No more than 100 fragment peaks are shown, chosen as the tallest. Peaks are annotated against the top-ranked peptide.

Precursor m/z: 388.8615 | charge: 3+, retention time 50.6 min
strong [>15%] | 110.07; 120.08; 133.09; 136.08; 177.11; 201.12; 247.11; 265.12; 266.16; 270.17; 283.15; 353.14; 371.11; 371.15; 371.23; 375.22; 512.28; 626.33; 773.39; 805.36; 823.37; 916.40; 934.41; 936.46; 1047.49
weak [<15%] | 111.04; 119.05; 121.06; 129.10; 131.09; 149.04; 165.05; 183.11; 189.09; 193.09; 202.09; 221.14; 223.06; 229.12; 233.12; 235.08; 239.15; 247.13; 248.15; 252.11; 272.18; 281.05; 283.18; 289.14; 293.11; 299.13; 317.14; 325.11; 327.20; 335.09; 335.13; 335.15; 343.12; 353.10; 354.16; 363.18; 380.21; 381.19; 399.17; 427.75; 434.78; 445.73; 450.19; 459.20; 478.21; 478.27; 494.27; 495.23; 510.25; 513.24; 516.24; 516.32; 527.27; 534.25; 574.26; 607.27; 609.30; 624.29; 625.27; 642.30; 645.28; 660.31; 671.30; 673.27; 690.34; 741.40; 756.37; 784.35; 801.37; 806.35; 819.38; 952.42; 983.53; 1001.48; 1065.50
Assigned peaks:
247.13 y(2) +DI
375.22 y(3) +K
512.28 y(4) +H
626.33 y(5) +N
773.39 y(6) +F
936.46 y(7) +Y
1065.50 y(8) +E
229.12 b(2) +VE
494.27 y(4)-18
609.30 y(5)-17
756.37 y(6)-17
1047.49 y(8)-18
201.12 a(2)
380.21 int NHK
381.19 int HKD
495.23 int NHKD
527.27 int FNHK
110.07 imm. H
120.08 imm. F
136.08 imm. Y
Best candidate: VEYFNHKDI (99%)
Modifications: none
Elemental formula: C54H77N13O16
Mass error: +1.3 ppm
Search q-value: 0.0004
Species: Homo sapiens
Observed mass: 1163.563 Da
Order taken from the database: D8-I9

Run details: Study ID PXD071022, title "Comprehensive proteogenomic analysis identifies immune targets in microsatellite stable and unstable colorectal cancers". The specimen is from Homo sapiens. Conditions of this sample: material: primary tumor tissue (large intestine); clinical group: mucinous adenocarcinoma; extract: HLA class I peptides (W6/32 immunoprecipitation). Measurement was carried out with no protease digestion. Spectra were acquired on Orbitrap Ascend.